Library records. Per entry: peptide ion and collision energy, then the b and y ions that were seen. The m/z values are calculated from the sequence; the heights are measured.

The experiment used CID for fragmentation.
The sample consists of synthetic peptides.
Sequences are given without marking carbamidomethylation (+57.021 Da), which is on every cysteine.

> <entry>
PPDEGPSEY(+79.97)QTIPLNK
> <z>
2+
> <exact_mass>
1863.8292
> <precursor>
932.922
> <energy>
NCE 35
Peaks
261.156 2 = y2
310.140 3 = b3
374.240 3 = y3
439.182 5 = b4
471.293 100 = y4
496.204 4 = b5
584.377 4 = y5
593.257 2 = b6
680.289 2 = b7
685.424 6 = y6
713.834 2 = y12^2
778.356 1 = y13^2
809.331 9 = b8
813.483 4 = y7
835.869 2 = y14^2
884.396 18 = y15^2
1052.361 5 = b9
1056.513 5 = y8
1180.419 11 = b10
1185.555 3 = y9
1281.467 4 = b11
1369.640 5 = y11
1394.551 65 = b12
1426.661 8 = y12
1491.604 1 = b13
1555.704 1 = y13
1604.688 4 = b14
1718.731 1 = b15
END

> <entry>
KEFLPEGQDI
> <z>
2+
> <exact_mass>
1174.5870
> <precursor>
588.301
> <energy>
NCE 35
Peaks
247.129 6 = y2
258.145 6 = b2
405.213 8 = b3
432.209 4 = y4
518.297 100 = b4
522.753 18 = b9^2
561.251 2 = y5
615.350 2 = b5
658.304 95 = y6
744.393 11 = b6
771.388 9 = y7
801.414 2 = b7
918.457 2 = y8
929.473 13 = b8
1044.500 5 = b9
END

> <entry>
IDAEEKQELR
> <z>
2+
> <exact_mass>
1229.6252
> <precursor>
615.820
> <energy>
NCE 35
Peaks
229.118 5 = b2
288.203 26 = y2
300.155 3 = b3
401.725 6 = y6^2
417.246 7 = y3
429.198 3 = b4
466.246 2 = y7^2
501.764 100 = y8^2
528.764 2 = b9^2
545.304 21 = y4
558.241 5 = b5
559.278 29 = y9^2
673.399 19 = y5
686.336 2 = b6
802.442 21 = y6
814.394 3 = b7
931.484 6 = y7
943.437 17 = b8
1002.521 7 = y8
1056.521 3 = b9
1117.548 2 = y9
END